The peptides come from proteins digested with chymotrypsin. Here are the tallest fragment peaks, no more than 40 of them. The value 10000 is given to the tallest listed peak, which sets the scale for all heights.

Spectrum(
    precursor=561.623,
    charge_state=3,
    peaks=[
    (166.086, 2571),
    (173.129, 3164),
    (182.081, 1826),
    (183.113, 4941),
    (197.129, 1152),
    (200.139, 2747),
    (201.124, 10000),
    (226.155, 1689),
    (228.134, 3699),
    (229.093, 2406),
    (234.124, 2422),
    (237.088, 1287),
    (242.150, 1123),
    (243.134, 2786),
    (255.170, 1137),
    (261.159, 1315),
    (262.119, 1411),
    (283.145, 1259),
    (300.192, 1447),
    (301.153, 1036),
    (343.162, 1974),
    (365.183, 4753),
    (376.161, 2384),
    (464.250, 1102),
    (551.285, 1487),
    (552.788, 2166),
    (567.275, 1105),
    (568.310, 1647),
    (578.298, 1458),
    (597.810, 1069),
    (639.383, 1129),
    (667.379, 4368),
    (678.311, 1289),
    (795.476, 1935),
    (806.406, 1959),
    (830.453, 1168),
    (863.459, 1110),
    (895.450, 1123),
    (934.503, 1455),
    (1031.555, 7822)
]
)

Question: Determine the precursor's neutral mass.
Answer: First m/z − 1.00728, then × 3: 1681.847 Da.

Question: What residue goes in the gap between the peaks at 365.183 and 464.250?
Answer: A difference of 99.067 is observed; it matches valine (V), residue mass 99.068.

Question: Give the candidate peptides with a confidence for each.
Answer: LNNFYPKDINVKW[+31.9898] (good, 90%)

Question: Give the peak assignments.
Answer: y1 237.088 | y2 365.183 | y3 464.250 | y4 578.298 | y6 806.406 | y7 934.503 | y8 1031.555 | y9++ 597.810 | b2 228.134 | a2 200.139 | DIN internal 343.162 | NNF internal 376.161 | PKDIN internal 568.310 | PKDINV internal 667.379

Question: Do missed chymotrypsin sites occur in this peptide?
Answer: Cleavage did not occur after L1 and F4; the total is 2.

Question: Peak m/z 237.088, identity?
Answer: It is y1 at m/z 237.088: the last residue (W), charge 1+.